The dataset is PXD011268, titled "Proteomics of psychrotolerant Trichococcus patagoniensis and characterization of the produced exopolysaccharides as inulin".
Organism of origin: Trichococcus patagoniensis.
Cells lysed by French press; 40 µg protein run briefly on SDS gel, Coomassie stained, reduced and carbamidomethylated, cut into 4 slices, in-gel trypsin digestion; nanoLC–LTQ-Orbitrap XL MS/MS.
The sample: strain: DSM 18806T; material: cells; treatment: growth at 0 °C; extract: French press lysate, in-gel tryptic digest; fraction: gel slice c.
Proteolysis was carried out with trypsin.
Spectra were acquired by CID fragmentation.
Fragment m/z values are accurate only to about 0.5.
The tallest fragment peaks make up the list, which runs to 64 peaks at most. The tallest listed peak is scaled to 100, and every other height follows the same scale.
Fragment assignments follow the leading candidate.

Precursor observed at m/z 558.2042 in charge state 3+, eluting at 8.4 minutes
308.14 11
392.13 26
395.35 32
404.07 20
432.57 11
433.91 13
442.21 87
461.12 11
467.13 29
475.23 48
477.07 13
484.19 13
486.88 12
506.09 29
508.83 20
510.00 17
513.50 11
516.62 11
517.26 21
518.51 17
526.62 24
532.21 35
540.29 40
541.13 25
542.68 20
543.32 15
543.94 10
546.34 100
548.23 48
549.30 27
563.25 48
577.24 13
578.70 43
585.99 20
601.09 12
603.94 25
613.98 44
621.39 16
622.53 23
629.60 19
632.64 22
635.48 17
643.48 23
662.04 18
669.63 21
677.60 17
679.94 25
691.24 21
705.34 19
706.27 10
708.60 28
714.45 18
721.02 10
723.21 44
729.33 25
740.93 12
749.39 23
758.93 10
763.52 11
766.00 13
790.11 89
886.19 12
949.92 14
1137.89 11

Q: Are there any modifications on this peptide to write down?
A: Yes; carbamidomethylation on C2, carbamidomethylation on C8, carbamidomethylation on C9 and carbamidomethylation on C13.

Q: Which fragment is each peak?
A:
392.13: y3+
395.35: b7++
442.21: y7++
506.09: y4+
517.26: b4+
563.25: y5+
578.70: y10++
643.48: y11++
669.63: b12++
723.21: y6+
790.11: b7+

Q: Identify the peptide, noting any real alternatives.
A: LC[+57.0215]NESGEC[+57.0215]C[+57.0215]GNGC[+57.0215]R (almost certain, 99%)

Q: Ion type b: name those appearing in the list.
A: b4, b7 and b12.